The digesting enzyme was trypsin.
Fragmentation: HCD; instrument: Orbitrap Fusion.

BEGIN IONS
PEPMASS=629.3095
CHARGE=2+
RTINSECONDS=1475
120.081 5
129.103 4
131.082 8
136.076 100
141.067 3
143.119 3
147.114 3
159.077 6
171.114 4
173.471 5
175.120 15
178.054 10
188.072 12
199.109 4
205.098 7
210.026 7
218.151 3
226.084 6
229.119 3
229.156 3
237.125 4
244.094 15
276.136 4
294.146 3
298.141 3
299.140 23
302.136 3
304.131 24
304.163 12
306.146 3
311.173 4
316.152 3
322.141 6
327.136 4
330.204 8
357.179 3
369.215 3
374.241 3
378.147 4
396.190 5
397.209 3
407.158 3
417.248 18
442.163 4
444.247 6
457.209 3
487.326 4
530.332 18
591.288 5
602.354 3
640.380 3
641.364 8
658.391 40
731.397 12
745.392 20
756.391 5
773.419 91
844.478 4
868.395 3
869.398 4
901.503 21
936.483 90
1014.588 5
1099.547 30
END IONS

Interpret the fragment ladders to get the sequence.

The 2+ precursor ion, m/z 629.3095, has neutral mass 1256.604 Da.

y ladder (C-terminus first), start = water + proton (19.018):
y1 175.120: +156.102 = R
y2 304.163: +129.043 = E
y3 417.248: +113.085 = L/I
y4 530.332: +113.084 = L/I
y5 658.391: +128.059 = Q
y6 773.419: +115.028 = D
y7 936.483: +163.064 = Y
y8 1099.547: +163.064 = Y
Final y -> MH+: 158.06 = possibly A + S, or G + T

b series, read from the N-terminus, beginning at a proton (1.007):
b2 159.077: +158.070 = possibly A + S, or G + T
b3 322.141: +163.064 = Y

Reading, N- to C-terminus: [gap 158.070]YYDQLLER (unresolved stretches are given as masses). Read L as L or I.

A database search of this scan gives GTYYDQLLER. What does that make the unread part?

GT weighs 158.069, for the gap of 158.070.
Whole peptide: calculated 1256.604 Da, measured 1256.604.

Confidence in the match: firm
Assignments: 131.082 (a(2)) | 136.076 (imm. Y) | 141.067 (b(2)-H2O) | 159.077 (b(2)) | 175.120 (y(1)) | 244.094 (int. DQ) | 294.146 (a(3)) | 299.140 (int. YY-CO) | 304.131 (b(3)-H2O) | 304.163 (y(2)) | 322.141 (b(3)) | 327.136 (int. YY) | 357.179 (int. DQL) | 407.158 (int. YDQ) | 417.248 (y(3)) | 442.163 (int. YYD) | 530.332 (y(4)) | 640.380 (y(5)-H2O) | 641.364 (y(5)-NH3) | 658.391 (y(5)) | 756.391 (y(6)-NH3) | 773.419 (y(6)) | 936.483 (y(7)) | 1099.547 (y(8))